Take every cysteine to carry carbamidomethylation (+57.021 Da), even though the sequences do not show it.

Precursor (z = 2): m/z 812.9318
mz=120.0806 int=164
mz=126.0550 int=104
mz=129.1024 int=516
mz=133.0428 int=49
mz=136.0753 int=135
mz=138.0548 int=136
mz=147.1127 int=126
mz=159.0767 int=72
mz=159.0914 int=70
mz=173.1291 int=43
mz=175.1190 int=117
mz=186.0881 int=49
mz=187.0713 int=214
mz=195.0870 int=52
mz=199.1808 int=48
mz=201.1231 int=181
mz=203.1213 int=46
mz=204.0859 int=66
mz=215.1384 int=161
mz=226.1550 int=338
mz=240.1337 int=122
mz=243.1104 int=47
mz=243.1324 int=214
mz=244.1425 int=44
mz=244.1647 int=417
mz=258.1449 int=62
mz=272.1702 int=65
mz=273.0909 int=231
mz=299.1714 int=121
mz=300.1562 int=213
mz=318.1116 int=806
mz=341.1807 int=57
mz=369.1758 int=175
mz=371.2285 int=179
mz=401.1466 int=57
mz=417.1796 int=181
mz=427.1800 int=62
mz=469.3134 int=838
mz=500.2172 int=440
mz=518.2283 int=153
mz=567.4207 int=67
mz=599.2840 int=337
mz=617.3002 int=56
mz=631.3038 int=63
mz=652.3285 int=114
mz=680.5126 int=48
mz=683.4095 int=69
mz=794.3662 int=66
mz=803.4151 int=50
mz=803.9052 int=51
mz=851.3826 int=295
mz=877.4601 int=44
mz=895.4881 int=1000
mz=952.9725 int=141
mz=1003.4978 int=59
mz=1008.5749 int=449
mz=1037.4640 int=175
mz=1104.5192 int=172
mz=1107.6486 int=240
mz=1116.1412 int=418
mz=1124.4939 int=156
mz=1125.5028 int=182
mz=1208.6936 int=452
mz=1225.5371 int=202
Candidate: DAMVTVLPDVDPKPK - very high, 99%
Mods: none | Chemical formula: C72H121N17O23S | Monoisotopic mass: 1623.8542 Da | Matched intensity: 59%
What each peak is:
mz=120.0806 int=164 <?>
mz=126.0550 int=104 <?>
mz=129.1024 int=516 <y(1)-H2O>
mz=133.0428 int=49 <?>
mz=136.0753 int=135 <?>
mz=138.0548 int=136 <?>
mz=147.1127 int=126 <y(1)>
mz=159.0767 int=72 <a(2)>
mz=159.0914 int=70 <?>
mz=173.1291 int=43 <internal VT-CO>
mz=175.1190 int=117 <?>
mz=186.0881 int=49 <?>
mz=187.0713 int=214 <b(2)>
mz=195.0870 int=52 <?>
mz=199.1808 int=48 <?>
mz=201.1231 int=181 <internal VT>
mz=203.1213 int=46 <?>
mz=204.0859 int=66 <?>
mz=215.1384 int=161 <?>
mz=226.1550 int=338 <y(2)-H2O>
mz=240.1337 int=122 <?>
mz=243.1104 int=47 <?>
mz=243.1324 int=214 <?>
mz=244.1425 int=44 <?>
mz=244.1647 int=417 <y(2)>
mz=258.1449 int=62 <?>
mz=272.1702 int=65 <?>
mz=273.0909 int=231 <?>
mz=299.1714 int=121 <?>
mz=300.1562 int=213 <?>
mz=318.1116 int=806 <b(3)>
mz=341.1807 int=57 <internal DPK>
mz=369.1758 int=175 <?>
mz=371.2285 int=179 <?>
mz=401.1466 int=57 <?>
mz=417.1796 int=181 <b(4)>
mz=427.1800 int=62 <internal PDVD>
mz=469.3134 int=838 <y(4)>
mz=500.2172 int=440 <b(5)-H2O>
mz=518.2283 int=153 <b(5)>
mz=567.4207 int=67 <?>
mz=599.2840 int=337 <b(6)-H2O>
mz=617.3002 int=56 <b(6)>
mz=631.3038 int=63 <?>
mz=652.3285 int=114 <internal PDVDPK>
mz=680.5126 int=48 <?>
mz=683.4095 int=69 <y(6)>
mz=794.3662 int=66 <?>
mz=803.4151 int=50 <?>
mz=803.9052 int=51 <?>
mz=851.3826 int=295 <?>
mz=877.4601 int=44 <?>
mz=895.4881 int=1000 <y(8)>
mz=952.9725 int=141 <?>
mz=1003.4978 int=59 <?>
mz=1008.5749 int=449 <y(9)>
mz=1037.4640 int=175 <?>
mz=1104.5192 int=172 <?>
mz=1107.6486 int=240 <y(10)>
mz=1116.1412 int=418 <?>
mz=1124.4939 int=156 <?>
mz=1125.5028 int=182 <?>
mz=1208.6936 int=452 <y(11)>
mz=1225.5371 int=202 <?>

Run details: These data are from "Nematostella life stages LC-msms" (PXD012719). Organism of origin: Nematostella vectensis. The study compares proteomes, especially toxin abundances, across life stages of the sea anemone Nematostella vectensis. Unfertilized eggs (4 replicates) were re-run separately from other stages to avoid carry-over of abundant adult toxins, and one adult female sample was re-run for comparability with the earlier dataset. The proteins had been digested by trypsin. Instrument used: Q Exactive. Fragmentation used: HCD.